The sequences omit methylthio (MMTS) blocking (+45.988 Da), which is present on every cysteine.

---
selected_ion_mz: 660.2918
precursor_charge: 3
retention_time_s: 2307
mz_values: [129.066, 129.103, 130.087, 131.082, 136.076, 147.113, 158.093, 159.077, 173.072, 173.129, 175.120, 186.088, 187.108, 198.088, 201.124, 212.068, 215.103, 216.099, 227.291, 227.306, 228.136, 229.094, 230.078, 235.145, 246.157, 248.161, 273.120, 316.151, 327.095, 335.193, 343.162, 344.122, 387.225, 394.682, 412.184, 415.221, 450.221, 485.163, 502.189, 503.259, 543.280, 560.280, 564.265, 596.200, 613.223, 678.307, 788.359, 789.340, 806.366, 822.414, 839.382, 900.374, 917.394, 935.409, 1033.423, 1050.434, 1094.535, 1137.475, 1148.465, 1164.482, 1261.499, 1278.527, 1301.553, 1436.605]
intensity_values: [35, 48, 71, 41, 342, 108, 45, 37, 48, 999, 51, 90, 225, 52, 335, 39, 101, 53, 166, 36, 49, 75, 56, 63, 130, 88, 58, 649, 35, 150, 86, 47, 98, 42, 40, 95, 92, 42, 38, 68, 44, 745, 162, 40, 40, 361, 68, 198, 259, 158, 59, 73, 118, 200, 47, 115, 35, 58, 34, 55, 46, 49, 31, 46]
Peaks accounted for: 147.113 [y1 +K]; 248.161 [y2 +T]; 335.193 [y3 +S]; 450.221 [y4 +D]; 564.265 [y5 +N]; 678.307 [y6 +N]; 806.366 [y7 +Q]; 935.409 [y8 +E]; 1050.434 [y9 +D]; 1164.482 [y10 +N]; 1278.527 [y11 +N]; 1436.605 [y13 +SA]; 201.124 [b2 +SL]; 316.151 [b3 +D]; 415.221 [b4 +V]; 543.280 [b5 +Q]; 129.103 [y1-H2O]; 130.087 [y1-NH3]; 788.359 [y7-H2O]; 789.340 [y7-NH3]; 394.682 [y7-H2O++]; 917.394 [y8-H2O]; 1261.499 [y11-NH3]; 173.129 [a2]; 387.225 [a4]; 131.082 [internal-SA-CO]; 158.093 [internal-AN-CO]; 159.077 [internal-SA]; 186.088 [internal-AN]; 187.108 [internal-DV-CO]; 198.088 [internal-QS-H2O]; 215.103 [internal-DV]; 216.099 [internal-QS]; 228.136 [internal-VQ]; 229.094 [internal-NN]; 230.078 [internal-ND]; 273.120 [internal-SAN]; 343.162 [internal-DVQ]; 344.122 [internal-NND]
Rank 1: SLDVQSANNDEQNNDSTK, 0.99
Mods: none; Calculated monoisotopic mass: 1977.8512 Da; Precursor mass error: +1.2 ppm; Explained intensity: 69%; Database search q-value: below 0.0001; Species: Arabidopsis thaliana; Measured neutral mass: 1977.854 Da

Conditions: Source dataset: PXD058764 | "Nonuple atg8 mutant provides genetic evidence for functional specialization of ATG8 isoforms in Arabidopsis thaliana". Organism(s): Arabidopsis thaliana. Protease used: trypsin. Acquisition: HCD on Orbitrap Exploris 480.